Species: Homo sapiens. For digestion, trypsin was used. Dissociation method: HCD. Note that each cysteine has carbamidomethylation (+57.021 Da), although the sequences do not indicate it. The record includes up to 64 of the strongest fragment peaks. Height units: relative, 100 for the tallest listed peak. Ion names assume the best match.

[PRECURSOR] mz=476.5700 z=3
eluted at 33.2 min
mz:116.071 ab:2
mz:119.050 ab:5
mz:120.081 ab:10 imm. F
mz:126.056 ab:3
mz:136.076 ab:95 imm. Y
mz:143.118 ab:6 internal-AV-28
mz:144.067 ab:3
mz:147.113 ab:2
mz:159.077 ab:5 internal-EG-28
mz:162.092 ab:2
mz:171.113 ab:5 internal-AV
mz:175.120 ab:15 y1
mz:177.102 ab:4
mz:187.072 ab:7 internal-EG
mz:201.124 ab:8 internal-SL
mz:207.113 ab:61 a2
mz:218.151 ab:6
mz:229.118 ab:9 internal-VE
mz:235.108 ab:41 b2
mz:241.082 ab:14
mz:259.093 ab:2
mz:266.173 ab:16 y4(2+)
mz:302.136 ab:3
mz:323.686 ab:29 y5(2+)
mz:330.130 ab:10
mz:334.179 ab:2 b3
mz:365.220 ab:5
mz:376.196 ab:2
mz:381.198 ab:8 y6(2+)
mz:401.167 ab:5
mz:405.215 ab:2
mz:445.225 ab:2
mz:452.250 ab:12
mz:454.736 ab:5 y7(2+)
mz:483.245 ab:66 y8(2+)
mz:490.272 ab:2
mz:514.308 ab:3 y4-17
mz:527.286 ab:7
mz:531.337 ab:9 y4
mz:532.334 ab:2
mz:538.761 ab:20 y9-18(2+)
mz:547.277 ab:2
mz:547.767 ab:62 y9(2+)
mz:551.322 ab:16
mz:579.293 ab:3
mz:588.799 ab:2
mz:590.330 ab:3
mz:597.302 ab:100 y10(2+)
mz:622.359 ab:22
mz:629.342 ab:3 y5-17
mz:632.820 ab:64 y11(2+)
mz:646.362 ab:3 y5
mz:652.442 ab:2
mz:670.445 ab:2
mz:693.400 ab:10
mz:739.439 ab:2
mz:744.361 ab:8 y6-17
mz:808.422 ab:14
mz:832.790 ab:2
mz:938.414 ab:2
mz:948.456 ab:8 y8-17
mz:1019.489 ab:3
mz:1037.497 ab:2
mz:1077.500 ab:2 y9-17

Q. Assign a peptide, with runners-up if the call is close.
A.
* YAVEGFN[Deamidated]DSLRR, 99%

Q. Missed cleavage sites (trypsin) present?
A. 1 (after R11).

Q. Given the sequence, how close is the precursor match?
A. The calculated value is m/z 476.5686, and the resulting error is +2.9 ppm.